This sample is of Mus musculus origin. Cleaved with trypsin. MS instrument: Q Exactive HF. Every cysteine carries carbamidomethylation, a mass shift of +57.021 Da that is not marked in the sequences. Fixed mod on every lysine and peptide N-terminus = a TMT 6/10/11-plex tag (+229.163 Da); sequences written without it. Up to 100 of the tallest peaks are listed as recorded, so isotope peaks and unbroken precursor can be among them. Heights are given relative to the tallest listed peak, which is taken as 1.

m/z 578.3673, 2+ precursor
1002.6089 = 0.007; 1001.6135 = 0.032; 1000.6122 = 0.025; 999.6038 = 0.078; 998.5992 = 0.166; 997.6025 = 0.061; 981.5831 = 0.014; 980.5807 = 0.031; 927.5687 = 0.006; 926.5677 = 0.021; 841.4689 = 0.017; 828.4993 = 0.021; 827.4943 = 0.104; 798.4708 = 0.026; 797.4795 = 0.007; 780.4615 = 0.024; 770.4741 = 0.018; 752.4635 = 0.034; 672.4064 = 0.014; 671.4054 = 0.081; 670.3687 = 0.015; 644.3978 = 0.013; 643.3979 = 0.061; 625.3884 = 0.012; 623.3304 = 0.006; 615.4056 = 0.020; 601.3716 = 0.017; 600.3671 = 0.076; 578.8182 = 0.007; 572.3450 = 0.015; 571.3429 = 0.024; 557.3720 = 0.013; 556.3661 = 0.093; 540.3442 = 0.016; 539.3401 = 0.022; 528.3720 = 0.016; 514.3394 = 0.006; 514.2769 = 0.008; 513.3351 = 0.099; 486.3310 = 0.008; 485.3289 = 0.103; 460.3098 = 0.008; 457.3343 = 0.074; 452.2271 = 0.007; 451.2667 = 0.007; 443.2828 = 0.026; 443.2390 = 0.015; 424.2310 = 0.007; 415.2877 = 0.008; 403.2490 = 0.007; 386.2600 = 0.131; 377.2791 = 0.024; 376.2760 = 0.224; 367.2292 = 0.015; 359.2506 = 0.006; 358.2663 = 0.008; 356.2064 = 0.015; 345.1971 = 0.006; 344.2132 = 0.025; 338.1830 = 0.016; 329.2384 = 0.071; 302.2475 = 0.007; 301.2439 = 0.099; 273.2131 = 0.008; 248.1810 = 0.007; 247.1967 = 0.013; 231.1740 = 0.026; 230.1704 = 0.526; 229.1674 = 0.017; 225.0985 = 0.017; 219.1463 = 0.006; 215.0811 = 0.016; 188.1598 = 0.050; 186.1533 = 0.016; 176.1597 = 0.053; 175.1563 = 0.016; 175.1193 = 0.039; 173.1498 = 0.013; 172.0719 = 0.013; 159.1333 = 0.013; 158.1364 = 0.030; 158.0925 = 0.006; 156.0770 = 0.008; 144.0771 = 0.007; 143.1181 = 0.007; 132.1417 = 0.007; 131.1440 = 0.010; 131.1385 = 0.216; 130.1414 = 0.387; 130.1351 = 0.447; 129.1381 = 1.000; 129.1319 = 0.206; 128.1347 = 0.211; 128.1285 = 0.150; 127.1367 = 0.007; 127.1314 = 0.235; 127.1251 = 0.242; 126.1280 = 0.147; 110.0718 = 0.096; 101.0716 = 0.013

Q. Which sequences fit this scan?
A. VGVASHK, high

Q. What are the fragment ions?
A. 376.2760 -> y1 +K, 513.3351 -> y2 +H, 600.3671 -> y3 +S, 671.4054 -> y4 +A, 770.4741 -> y5 +V, 827.4943 -> y6 +G, 329.2384 -> b1 +V, 386.2600 -> b2 +G, 485.3289 -> b3 +V, 556.3661 -> b4 +A, 643.3979 -> b5 +S, 780.4615 -> b6 +H, 359.2506 -> y1-17, 752.4635 -> y5-18, 625.3884 -> b5-18, 301.2439 -> a1, 358.2663 -> a2, 457.3343 -> a3, 528.3720 -> a4, 615.4056 -> a5, 225.0985 -> SH internal, 110.0718 -> immonium H, 230.1704 -> cleaved tag, 126.1280 -> tag reporter, 127.1251 -> tag reporter, 127.1314 -> tag reporter, 127.1367 -> tag reporter, 128.1285 -> tag reporter, 128.1347 -> tag reporter, 129.1319 -> tag reporter, 129.1381 -> tag reporter, 130.1351 -> tag reporter, 130.1414 -> tag reporter, 131.1385 -> tag reporter, 131.1440 -> tag reporter, 132.1417 -> tag reporter 13C, 231.1740 -> cleaved tag 13C, 302.2475 -> a1 13C, 377.2791 -> y1 13C, 486.3310 -> b3 13C, 514.3394 -> y2 13C, 557.3720 -> b4 13C, 601.3716 -> y3 13C, 644.3978 -> b5 13C, 672.4064 -> y4 13C, 828.4993 -> y6 13C

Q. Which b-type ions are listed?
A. b1, b2, b3, b4, b5 and b6.

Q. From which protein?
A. Protein S100-A8 (S100a8, P27005), residues 78 to 84.

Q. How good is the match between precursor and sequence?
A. m/z (calc) = 578.3661; error = +2.0 ppm.